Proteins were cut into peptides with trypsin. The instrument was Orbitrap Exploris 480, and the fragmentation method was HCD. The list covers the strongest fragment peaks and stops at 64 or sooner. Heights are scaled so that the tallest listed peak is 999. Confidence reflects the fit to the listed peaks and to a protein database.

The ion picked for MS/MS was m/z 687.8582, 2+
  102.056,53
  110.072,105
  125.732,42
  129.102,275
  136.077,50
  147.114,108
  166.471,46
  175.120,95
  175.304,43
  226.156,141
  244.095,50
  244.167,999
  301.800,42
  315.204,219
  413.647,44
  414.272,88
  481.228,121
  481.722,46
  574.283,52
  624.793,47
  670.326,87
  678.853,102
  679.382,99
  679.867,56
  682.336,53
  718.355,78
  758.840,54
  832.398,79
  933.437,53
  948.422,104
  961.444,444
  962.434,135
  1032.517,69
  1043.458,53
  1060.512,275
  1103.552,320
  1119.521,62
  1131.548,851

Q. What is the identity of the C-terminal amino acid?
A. Lysine, symbol K.

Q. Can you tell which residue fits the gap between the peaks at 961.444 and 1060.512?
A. The separation is 99.068, consistent with valine (V) at residue mass 99.068.

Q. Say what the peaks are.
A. imm E at 102.056; y1-H2O at 129.102; y1 at 147.114; y2-H2O at 226.156; internal-EN at 244.095; y2 at 244.167; y3 at 315.204; y4 at 414.272; b8(2+) at 481.228; p-H2O(2+) at 678.853; b6 at 718.355; b7 at 832.398; b8 at 961.444; a9 at 1032.517; b9 at 1060.512; a10 at 1103.552; b10 at 1131.548

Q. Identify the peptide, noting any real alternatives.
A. VRDFAENEVAPK (99%)

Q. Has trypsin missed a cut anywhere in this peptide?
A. 1, on the C-terminal side of R2.

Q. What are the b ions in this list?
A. b6, b7, b8, b9 and b10.